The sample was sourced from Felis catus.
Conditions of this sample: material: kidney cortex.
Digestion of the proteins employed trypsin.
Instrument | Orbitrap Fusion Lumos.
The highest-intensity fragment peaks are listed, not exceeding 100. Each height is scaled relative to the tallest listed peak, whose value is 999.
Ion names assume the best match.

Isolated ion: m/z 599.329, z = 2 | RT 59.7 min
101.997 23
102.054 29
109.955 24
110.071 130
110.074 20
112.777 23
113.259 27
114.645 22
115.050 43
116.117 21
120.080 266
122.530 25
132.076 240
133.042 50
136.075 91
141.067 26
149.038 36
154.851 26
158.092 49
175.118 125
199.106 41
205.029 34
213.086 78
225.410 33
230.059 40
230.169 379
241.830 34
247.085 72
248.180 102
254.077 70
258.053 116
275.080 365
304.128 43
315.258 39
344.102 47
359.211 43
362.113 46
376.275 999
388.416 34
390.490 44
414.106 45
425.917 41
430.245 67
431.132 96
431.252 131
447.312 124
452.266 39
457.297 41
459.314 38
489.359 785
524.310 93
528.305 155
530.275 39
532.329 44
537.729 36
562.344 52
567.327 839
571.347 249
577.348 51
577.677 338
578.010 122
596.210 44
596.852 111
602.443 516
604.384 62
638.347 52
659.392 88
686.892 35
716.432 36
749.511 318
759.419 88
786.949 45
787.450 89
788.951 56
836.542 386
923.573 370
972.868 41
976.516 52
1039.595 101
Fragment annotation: 120.080 imm. F, 133.042 imm. C(cam), 230.169 intact tag, 247.085 a2, 258.053 b2-NH3, 275.080 b2, 344.102 b3-H2O, 362.113 b3, 376.275 y1, 431.132 b4-H2O, 489.359 y2, 596.210 b5, 602.443 y3, 749.511 y4, 836.542 y5, 923.573 y6
Best hit: NC[Carbamidomethyl]SSFLIK[TMT6plex]
P(correct): 99%
Mods: carbamidomethylation on C2 and a TMT 6/10/11-plex tag on K8
Chemical formula: C50[13C]4H89N12[15N]O15S
Explained intensity: 49%
Cleavages seen: 6 of 7
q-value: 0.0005
Species: Felis catus
Residues whose order the peaks leave open: N1-C2